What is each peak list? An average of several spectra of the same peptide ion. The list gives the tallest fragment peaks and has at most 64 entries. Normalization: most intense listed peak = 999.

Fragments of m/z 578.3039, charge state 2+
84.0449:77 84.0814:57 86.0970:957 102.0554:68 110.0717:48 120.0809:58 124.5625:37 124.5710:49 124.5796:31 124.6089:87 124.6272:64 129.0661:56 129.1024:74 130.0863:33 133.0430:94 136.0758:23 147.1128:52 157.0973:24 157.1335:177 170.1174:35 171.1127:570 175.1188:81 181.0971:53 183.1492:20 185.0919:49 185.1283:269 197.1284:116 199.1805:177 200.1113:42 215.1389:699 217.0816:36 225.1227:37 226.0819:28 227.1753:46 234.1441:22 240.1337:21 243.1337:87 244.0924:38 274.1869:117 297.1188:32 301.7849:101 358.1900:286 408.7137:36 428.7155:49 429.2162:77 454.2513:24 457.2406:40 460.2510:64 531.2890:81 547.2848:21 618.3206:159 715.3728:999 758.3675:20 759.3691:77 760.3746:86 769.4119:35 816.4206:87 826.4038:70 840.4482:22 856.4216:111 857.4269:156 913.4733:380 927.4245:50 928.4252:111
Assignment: EIPTPSAGEVR
Estimated probability: 99%
Modified residues: none
Chemical formula: C49H82N14O18
Calculated mass: 1154.5932 Da
Explained intensity: 56%
Bond coverage: 8 of 10
Organism: Escherichia coli
Annotation:
84.0449 77 imm(E-H2O)
84.0814 57 unassigned
86.0970 957 imm(L/I)
102.0554 68 a1
110.0717 48 unassigned
120.0809 58 unassigned
124.5625 37 unassigned
124.5710 49 unassigned
124.5796 31 unassigned
124.6089 87 unassigned
124.6272 64 unassigned
129.0661 56 internal-AG
129.1024 74 unassigned
130.0863 33 unassigned
133.0430 94 unassigned
136.0758 23 unassigned
147.1128 52 unassigned
157.0973 24 internal-PS-CO
157.1335 177 unassigned
170.1174 35 unassigned
171.1127 570 unassigned
175.1188 81 y1
181.0971 53 unassigned
183.1492 20 unassigned
185.0919 49 internal-PS
185.1283 269 unassigned
197.1284 116 unassigned
199.1805 177 unassigned
200.1113 42 unassigned
215.1389 699 a2
217.0816 36 unassigned
225.1227 37 b2-H2O
226.0819 28 unassigned
227.1753 46 unassigned
234.1441 22 unassigned
240.1337 21 unassigned
243.1337 87 b2
244.0924 38 unassigned
274.1869 117 y2
297.1188 32 unassigned
301.7849 101 unassigned
358.1900 286 y7++
408.7137 36 y8++
428.7155 49 unassigned
429.2162 77 unassigned
454.2513 24 unassigned
457.2406 40 y9++
460.2510 64 y4
531.2890 81 y5
547.2848 21 unassigned
618.3206 159 y6
715.3728 999 y7
758.3675 20 unassigned
759.3691 77 unassigned
760.3746 86 unassigned
769.4119 35 unassigned
816.4206 87 y8
826.4038 70 unassigned
840.4482 22 unassigned
856.4216 111 unassigned
857.4269 156 unassigned
913.4733 380 y9
927.4245 50 unassigned
928.4252 111 unassigned

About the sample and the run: Sample source (organism): Escherichia coli. Spectra were acquired by HCD fragmentation.